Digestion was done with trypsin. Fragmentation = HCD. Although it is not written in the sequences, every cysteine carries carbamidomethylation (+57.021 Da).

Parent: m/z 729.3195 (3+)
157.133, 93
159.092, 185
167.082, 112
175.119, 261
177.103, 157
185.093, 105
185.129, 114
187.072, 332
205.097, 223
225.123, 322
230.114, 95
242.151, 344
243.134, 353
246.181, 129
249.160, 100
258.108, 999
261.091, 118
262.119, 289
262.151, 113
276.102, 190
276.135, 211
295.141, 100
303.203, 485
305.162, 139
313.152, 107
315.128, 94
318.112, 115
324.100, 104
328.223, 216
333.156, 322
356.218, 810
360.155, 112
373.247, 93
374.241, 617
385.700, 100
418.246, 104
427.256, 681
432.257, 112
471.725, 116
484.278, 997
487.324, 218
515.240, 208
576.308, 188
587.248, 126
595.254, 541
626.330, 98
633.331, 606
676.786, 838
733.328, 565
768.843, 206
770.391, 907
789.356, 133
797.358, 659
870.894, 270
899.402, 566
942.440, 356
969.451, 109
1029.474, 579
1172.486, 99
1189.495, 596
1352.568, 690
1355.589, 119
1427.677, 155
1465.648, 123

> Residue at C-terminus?
Arginine (R)

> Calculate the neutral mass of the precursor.
Neutral mass = 3 × (m/z − 1.00728) = 2184.937 Da.

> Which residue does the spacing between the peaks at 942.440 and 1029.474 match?
Gap: 87.034 | Match: serine (S) | Residue mass: 87.032

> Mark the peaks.
175.12 (y1 +R) | 262.15 (y2 +S) | 432.26 (y4 +GL) | 576.31 (y6 +GS) | 633.33 (y7 +G) | 770.39 (y8 +H) | 385.70 (y8^2+) | 942.44 (y10 +GD) | 471.73 (y10^2+) | 1029.47 (y11 +S) | 515.24 (y11^2+) | 1189.50 (y12 +C) | 595.25 (y12^2+) | 1352.57 (y13 +Y) | 676.79 (y13^2+) | 1465.65 (y14 +I) | 733.33 (y14^2+) | 768.84 (y15^2+ +A) | 797.36 (y16^2+ +G) | 870.89 (y17^2+ +F) | 899.40 (y18^2+ +G) | 258.11 (b3 +AGE) | 1172.49 (y12-NH3) | 230.11 (a3) | 157.13 (int. AI-CO) | 177.10 (int. GF-CO) | 185.13 (int. AI) | 187.07 (int. GE) | 205.10 (int. GF) | 242.15 (int. GAI) | 261.09 (int. EM) | 262.12 (int. GFG) | 276.14 (int. FGA) | 318.11 (int. GEM) | 324.10 (int. YC) | 333.16 (int. GFGA)

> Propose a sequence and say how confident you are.
AGEMGFGAIYCSGDHGGSGLSR
How sure: almost certain

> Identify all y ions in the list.
y1, y2, y4, y6, y7, y8, y10, y11, y12, y13, y14, y15, y16, y17 and y18.

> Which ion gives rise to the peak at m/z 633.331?
mz=633.331; ion=y7; description=the last 7 residues (GGSGLSR), charge 1+

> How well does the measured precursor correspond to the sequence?
m/z calculated: 729.3178. Resulting error: +2.3 ppm.